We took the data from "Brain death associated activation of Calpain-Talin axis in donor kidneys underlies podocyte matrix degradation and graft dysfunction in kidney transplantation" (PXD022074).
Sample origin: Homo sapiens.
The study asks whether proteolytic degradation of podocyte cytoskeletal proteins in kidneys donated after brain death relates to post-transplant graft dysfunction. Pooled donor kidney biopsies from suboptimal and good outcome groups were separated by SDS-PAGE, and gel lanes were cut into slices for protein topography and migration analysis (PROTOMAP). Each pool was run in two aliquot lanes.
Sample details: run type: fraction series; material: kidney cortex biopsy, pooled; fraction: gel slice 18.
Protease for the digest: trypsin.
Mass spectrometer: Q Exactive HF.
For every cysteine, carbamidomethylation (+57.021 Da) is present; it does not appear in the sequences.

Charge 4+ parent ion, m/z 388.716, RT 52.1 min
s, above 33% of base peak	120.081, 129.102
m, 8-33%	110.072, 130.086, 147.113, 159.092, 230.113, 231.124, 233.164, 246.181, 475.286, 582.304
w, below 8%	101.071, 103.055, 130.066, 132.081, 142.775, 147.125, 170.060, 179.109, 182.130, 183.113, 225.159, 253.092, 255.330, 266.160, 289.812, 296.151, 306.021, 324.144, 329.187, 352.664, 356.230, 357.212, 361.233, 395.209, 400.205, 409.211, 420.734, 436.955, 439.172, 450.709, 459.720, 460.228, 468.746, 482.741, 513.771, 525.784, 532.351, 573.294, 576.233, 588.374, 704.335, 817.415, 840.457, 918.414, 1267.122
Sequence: FLKHWDHLTQVK - 99%
Modifications: none; Molecular formula: C74H110N20O17; Calculated monoisotopic mass: 1550.8358 Da; Bonds covered: 7 of 11; Protein's organism: Homo sapiens; Measured neutral mass: 1550.835 Da; Residues the ladder does not order: F1-K3, D6-H7, T9-Q10
Annotated peaks: 101.071 is Q immonium, 110.072 is H immonium, 120.081 is F immonium, 129.102 is y1-H2O, 130.086 is y1-NH3, 147.113 is y1, 159.092 is W immonium, 179.109 is y3-NH3^2, 230.113 is int(TQ), 233.164 is a2, 246.181 is y2, 253.092 is int(DH), 266.160 is int(KH), 296.151 is int(HW-CO), 324.144 is int(HW), 356.230 is y3-H2O, 357.212 is y3-NH3, 420.734 is y7^2, 439.172 is int(HWD), 475.286 is y4, 482.741 is b7^2, 513.771 is y8^2, 573.294 is y9-H2O^2, 576.233 is int(HWDH), 582.304 is y9^2, 588.374 is y5, 840.457 is y7